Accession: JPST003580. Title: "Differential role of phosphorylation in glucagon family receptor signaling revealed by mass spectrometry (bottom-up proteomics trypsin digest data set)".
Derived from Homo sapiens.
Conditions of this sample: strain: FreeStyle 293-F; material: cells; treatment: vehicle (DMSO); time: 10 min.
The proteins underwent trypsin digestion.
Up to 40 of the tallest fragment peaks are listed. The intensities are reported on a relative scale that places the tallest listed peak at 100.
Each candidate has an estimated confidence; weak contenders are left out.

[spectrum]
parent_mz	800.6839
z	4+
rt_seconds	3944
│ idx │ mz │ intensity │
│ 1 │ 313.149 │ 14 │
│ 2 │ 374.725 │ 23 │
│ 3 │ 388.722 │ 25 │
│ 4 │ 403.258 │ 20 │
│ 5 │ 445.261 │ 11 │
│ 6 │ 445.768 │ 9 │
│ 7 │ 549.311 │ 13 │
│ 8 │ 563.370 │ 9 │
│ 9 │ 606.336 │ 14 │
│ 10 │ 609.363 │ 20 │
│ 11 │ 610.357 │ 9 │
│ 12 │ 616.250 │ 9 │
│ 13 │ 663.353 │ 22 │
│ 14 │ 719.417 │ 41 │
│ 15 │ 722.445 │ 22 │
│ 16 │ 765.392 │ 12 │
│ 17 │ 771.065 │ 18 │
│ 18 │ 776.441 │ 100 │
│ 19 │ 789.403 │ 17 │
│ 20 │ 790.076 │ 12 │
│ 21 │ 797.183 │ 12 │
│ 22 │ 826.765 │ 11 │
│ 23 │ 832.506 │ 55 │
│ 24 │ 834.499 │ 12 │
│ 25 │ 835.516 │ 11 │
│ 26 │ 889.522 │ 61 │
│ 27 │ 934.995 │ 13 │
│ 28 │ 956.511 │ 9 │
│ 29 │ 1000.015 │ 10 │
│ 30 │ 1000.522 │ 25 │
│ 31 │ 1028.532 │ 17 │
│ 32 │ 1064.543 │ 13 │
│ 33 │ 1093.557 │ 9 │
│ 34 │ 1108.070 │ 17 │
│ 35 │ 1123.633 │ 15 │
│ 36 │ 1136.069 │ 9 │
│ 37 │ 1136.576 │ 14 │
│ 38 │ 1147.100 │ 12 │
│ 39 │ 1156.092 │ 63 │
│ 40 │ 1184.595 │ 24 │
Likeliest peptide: (cam)-AGLLHNILPSQSTDLHHSVGTELLSLVYK (confidence 20%); AGLLH(cam)NILPSQSTDLHHSVGTELLSLVYK (confidence 10%)
Precursor neutral mass: 3198.706 Da
Annotated peaks under the best match:
m/z 609.363: y_5
m/z 722.445: y_6
m/z 835.516: y_7
m/z 956.511: y_17(2+)
m/z 1000.015: y_18(2+)
m/z 1156.092: y_21(2+)
m/z 771.065: y_21(3+)
m/z 549.311: b_5
m/z 663.353: b_6
m/z 776.441: b_7
m/z 388.722: b_7(2+)
m/z 889.522: b_8
m/z 445.261: b_8(2+)
m/z 826.765: b_23(3+)
m/z 1147.100: y_21-18(2+)
m/z 313.149: internal PSQ
m/z 616.250: internal PSQSTD